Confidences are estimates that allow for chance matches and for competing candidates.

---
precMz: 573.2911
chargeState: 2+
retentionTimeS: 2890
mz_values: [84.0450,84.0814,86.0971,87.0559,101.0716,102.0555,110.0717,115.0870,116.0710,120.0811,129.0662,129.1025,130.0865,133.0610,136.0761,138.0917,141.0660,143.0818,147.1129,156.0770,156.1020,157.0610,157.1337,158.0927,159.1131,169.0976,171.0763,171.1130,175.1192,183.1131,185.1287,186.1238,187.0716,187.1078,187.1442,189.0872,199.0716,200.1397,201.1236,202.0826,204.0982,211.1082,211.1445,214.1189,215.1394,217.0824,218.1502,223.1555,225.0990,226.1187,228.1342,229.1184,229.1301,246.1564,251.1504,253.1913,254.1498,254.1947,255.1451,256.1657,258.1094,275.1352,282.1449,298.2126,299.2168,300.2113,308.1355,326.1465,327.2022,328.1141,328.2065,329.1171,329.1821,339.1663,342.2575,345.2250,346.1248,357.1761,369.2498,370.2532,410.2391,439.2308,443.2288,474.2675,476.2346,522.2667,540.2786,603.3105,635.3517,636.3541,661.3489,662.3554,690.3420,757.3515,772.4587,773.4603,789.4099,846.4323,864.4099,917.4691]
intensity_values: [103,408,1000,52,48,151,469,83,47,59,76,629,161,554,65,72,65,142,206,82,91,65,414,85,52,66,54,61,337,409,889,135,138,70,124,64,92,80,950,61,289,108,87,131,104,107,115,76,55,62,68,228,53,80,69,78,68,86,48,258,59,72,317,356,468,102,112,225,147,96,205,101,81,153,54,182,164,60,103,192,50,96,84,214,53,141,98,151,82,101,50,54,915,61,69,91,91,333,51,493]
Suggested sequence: EVAGVSEEVAR
ID confidence: 99%
Chemical formula: C47H80N14O19 | Precursor mass error: -4.2 ppm | Backbone bonds with an ion: 9 of 10 | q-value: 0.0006 | Protein: Large ribosomal subunit protein uL16 (rplP, Q99S28) | Location: 105-115 | Species: Staphylococcus aureus | Precursor neutral mass: 1144.568 Da | Cleavage: one end was not made by the enzyme | Order taken from the database: E1-V2
Peak annotations:
  175.1192 y1
  246.1564 y2
  345.2250 y3
  474.2675 y4
  603.3105 y5
  690.3420 y6
  789.4099 y7
  846.4323 y8
  917.4691 y9
  229.1184 b2
  357.1761 b4
  158.0927 y1-17
  229.1301 y2-17
  211.1082 b2-18
  282.1449 b3-18
  339.1663 b4-18
  102.0555 a1
  201.1236 a2
  329.1821 a4
  228.1342 int VAG
  327.2022 int VAGV
  328.1141 int SEE-18
  346.1248 int SEE
  84.0450 immonium E-18

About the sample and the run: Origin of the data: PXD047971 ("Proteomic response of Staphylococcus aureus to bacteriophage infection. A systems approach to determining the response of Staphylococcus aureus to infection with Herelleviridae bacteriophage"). Sample species: Staphylococcus aureus. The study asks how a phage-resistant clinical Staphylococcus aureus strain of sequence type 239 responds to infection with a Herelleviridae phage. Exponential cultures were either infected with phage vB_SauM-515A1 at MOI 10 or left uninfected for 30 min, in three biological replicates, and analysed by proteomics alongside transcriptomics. Recorded for this sample: strain: SA191REV (sequence type 239); material: cells; medium: LB. Protease for the digest: trypsin. Which instrument? Q Exactive HF.